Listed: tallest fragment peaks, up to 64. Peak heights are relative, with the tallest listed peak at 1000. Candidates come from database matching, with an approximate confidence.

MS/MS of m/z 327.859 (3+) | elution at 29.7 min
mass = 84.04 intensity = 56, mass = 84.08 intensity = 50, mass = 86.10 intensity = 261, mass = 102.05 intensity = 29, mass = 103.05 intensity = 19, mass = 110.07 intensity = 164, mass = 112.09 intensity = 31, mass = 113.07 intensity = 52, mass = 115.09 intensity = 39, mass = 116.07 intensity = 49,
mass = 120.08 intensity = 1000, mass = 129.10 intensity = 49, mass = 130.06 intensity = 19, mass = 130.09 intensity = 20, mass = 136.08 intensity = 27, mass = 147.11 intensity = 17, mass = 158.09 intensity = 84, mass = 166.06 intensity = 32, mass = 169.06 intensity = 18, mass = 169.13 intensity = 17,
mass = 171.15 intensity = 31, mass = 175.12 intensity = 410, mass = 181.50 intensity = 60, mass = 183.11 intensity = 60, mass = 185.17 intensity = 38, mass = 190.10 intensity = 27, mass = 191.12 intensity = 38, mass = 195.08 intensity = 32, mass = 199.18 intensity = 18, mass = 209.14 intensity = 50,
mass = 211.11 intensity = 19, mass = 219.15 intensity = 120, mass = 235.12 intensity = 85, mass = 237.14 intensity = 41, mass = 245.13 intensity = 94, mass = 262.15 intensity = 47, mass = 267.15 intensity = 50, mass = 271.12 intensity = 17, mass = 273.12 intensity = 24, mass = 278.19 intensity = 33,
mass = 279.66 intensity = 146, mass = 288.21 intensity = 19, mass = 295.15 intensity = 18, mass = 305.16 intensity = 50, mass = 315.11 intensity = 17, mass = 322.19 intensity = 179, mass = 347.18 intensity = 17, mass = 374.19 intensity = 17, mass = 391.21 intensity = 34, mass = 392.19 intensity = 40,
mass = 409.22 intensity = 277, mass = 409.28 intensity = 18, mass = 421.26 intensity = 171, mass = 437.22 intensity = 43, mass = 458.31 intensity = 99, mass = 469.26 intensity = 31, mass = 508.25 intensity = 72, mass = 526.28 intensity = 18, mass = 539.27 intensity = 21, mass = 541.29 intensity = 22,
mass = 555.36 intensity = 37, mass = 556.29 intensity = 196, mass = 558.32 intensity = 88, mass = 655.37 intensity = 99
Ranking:
1. VLNPHVFR (99%)
Modified residues: none
Chemical formula: C46H72N14O10
Calculated mass: 980.5556 Da
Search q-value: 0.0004
Protein: Transmembrane protein (TGME49_319640, S8GSD7)
Measured neutral mass: 980.555 Da
Identified fragments: 86.10 = imm. L/I; 110.07 = imm. H; 112.09 = imm. R-NH3; 120.08 = imm. F; 158.09 = y1-NH3; 175.12 = y1; 185.17 = a2; 209.14 = internal HV-CO; 235.12 = internal PH; 237.14 = internal HV; 279.66 = y4++; 305.16 = y2-NH3; 322.19 = y2; 421.26 = y3; 541.29 = y4-NH3; 558.32 = y4; 655.37 = y5

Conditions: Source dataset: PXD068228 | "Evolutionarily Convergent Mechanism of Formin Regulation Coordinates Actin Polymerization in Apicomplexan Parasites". The sample was sourced from Toxoplasma gondii ME49. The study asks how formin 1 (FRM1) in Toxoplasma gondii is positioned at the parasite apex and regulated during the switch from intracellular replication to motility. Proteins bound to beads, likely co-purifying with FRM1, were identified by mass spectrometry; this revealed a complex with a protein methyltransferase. Proteolytic enzyme: trypsin. The spectra were recorded on Orbitrap Eclipse.